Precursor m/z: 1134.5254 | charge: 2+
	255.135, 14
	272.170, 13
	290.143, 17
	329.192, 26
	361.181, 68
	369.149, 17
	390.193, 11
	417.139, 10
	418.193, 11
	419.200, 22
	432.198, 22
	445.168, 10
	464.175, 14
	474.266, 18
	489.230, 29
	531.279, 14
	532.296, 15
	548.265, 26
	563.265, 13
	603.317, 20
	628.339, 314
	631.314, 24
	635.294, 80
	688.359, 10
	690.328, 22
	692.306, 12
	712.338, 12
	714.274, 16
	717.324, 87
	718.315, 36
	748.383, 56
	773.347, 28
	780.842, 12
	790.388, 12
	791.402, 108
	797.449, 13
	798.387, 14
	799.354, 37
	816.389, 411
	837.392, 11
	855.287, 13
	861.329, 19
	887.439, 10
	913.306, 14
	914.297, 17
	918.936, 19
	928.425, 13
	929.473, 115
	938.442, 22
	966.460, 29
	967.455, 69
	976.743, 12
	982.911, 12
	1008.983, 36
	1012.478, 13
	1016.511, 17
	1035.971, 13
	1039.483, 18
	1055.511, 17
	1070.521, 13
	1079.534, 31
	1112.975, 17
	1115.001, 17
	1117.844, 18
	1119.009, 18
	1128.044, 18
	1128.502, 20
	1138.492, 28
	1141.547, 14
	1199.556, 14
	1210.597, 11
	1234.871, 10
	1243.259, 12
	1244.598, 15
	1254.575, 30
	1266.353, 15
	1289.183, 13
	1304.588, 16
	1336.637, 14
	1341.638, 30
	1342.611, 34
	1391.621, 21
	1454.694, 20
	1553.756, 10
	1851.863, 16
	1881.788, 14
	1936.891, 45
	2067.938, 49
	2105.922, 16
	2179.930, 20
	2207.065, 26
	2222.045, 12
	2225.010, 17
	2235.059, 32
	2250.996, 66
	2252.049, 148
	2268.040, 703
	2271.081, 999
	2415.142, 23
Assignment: SIMGLEGEDEGAISMLSDNTAK - probable
Modifications: none | Molecular formula: C92H154N24O38S2 | Explained intensity: 25% | Bond coverage: 9 of 21 | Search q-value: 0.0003 | Protein: Sec1 family domain-containing protein 1 (Scfd1, Q8BRF7) | Position in protein: 357-378
Fragment annotation:
  548.265 y5
  603.317 a6
  631.314 b6
  635.294 y6
  717.324 y14-H2O++
  748.383 y7
  799.354 b8-H2O
  966.460 y9
  1079.534 y10
  1336.637 y13
  1936.891 y19
  2067.938 y20
  2268.040 p

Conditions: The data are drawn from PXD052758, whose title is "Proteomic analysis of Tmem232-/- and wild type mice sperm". This sample is of Mus musculus origin. The sample: material: sperm from caudal epididymis; time: 8 weeks old; multiplexed genotypes: Tmem232 knockout and wild type. The protein sample was treated with trypsin for digestion. Spectra from timsTOF Pro. Fragments with a clear isotope pattern were recalculated as singly charged ions.